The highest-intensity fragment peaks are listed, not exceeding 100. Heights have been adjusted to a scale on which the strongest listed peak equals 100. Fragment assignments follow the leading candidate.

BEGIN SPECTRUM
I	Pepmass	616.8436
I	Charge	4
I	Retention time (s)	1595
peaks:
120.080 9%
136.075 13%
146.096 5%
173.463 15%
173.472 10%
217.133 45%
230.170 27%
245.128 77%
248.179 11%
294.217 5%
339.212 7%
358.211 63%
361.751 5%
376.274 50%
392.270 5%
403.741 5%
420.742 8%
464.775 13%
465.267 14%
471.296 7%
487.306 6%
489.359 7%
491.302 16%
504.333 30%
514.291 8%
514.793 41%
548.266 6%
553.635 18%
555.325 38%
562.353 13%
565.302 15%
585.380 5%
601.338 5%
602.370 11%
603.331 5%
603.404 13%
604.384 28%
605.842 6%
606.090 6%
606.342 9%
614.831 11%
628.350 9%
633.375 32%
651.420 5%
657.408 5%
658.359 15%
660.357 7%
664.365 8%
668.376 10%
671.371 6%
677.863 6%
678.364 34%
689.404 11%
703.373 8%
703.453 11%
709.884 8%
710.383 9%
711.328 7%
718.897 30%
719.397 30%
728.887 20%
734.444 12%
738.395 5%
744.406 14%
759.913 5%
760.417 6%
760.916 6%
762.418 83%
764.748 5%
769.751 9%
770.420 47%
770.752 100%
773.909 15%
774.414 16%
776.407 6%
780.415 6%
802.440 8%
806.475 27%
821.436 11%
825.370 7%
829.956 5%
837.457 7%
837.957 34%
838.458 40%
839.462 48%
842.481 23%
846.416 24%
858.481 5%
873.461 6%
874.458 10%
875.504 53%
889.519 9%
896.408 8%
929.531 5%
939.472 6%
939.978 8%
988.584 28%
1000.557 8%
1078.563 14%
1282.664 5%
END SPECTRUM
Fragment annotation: {"376.274": "y1", "562.353": "y2", "806.475": "y4", "403.741": "y4 2+", "555.325": "y6 2+", "668.376": "y8 2+", "718.897": "y9 2+", "776.407": "y10 2+", "939.472": "y12 2+", "294.217": "b1 2+", "514.793": "b4 2+", "678.364": "b7 2+", "829.956": "b9 2+", "553.635": "b9 3+", "710.383": "y9-NH3 2+", "821.436": "b9-NH3 2+", "120.080": "Imm-F", "136.075": "Imm-Y", "230.170": "cleaved tag", "719.397": "y9 2+ 13C", "939.978": "y12 2+ 13C"}
Potential peptides:
  (tmt)-K(tmt)YYDTPEFRPFWK(tmt): 0.99
Modified residues: a TMT 6/10/11-plex tag on the N-terminus, a TMT 6/10/11-plex tag on K1 and a TMT 6/10/11-plex tag on K13; Elemental formula: C112[13C]12H177N22[15N]3O27; Calculated mass: 2463.3559 Da; Mass error: -4.3 ppm; Explained intensity: 23%; Backbone bonds with an ion: 8 of 12; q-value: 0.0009; Precursor neutral mass: 2463.345 Da

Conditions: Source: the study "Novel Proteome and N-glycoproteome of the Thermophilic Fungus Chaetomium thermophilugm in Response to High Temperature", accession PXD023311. The analysed material came from Thermochaetoides thermophila. Experimental condition: strain: CGMCC 3.17990; material: mycelium; medium: CCM medium; time: 3 days growth; temperature: 30, 50 and 55 °C mixed in one TMT set; fraction: 9. The enzyme used for digestion was trypsin. The peptide ions were fragmented by HCD; the mass spectrometer was Q Exactive Plus.